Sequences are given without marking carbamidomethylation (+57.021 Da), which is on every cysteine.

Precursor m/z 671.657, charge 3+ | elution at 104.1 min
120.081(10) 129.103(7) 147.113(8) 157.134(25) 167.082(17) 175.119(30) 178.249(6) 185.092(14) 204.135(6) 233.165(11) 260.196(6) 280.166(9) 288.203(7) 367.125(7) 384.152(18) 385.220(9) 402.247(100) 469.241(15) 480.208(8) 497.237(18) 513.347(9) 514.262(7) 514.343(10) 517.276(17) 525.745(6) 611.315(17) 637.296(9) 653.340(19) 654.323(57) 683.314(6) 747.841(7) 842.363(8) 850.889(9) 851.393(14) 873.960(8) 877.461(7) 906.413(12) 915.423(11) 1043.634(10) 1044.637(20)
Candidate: AIQTLIEDQLSDEMLAGK and a calcium ion in place of two protons (+37.947 Da), position not fixed by the fragments
Certainty: 40%
Precursor neutral mass: 2011.949 Da
Matched peaks:
129.103 → y1-H2O
147.113 → y1
157.134 → a2
204.135 → y2
842.363 → y15-NH3^2+
850.889 → y15^2+
851.393 → y15^2+ iso1
906.413 → y16-NH3^2+

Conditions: Derived from Moorella thermoacetica ATCC 39073. Sample details: strain: ATCC 39073. For digestion, trypsin was used. Instrument: Orbitrap Fusion Lumos (fragmentation by HCD).